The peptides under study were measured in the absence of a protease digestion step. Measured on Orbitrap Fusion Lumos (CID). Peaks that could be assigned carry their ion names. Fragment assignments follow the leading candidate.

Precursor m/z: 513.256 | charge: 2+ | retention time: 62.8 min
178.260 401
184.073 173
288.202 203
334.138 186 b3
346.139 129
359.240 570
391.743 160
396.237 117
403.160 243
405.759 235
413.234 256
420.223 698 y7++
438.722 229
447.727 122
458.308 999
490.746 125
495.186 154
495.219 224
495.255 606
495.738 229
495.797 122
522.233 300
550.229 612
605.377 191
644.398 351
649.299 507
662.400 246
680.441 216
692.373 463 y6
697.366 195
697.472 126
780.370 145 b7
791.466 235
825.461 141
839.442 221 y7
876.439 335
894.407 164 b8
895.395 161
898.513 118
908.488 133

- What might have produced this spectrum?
  DAFGKNFNL
Posterior probability: 99%
Another precursor seems to contribute: EAYGFVARI (2+), giving y2 288.202, y3 359.240, y4 458.308, y5 605.377, y6 662.400, y7 825.461